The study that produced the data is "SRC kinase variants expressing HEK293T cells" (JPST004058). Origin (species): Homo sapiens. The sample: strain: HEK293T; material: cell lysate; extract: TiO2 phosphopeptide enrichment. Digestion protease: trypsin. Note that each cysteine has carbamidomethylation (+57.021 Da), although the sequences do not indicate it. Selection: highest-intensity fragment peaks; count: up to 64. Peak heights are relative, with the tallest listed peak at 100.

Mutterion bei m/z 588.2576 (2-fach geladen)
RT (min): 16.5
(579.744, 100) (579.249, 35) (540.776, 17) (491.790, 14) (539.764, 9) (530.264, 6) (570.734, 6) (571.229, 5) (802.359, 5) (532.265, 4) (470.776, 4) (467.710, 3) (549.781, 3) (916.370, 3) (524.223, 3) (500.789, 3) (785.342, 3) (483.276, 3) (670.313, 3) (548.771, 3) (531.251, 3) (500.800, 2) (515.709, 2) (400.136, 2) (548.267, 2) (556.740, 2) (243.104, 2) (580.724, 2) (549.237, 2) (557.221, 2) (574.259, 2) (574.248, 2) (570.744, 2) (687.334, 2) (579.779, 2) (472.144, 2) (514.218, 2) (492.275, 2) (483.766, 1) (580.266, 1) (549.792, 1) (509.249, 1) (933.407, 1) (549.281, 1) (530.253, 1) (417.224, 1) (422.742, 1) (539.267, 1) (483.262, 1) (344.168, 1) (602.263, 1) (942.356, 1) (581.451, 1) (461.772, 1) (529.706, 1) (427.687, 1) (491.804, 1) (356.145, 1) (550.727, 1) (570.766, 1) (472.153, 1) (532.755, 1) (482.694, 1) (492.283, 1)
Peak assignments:
m/z 579.744: p-NH3++
m/z 579.249: p-H2O++
m/z 802.359: y5+
m/z 916.370: y6-NH3+
m/z 524.223: y7++
m/z 785.342: y5-NH3+
m/z 670.313: y4-NH3+
m/z 515.709: y7-NH3++
m/z 400.136: internal Y(ph)R
m/z 243.104: b2+
m/z 557.221: y3-NH3+
m/z 574.248: y3+
m/z 687.334: y4+
m/z 472.144: internal DIY(ph)
m/z 933.407: y6+
m/z 539.267: p-H3PO4++
m/z 344.168: y4++
m/z 602.263: b5+
m/z 356.145: b3-H2O+
m/z 472.153: b4-NH3+
Sequence: QNMDIY(ph)RR
Match probability: 0.99
Alternatives: none
Chemical formula: C45H75N16O17PS | Precursor error: +4.4 ppm | Intensity explained: 58% | Backbone bonds with an ion: 5 of 7 | Taxon: Homo sapiens | Neutral mass: 1174.501 Da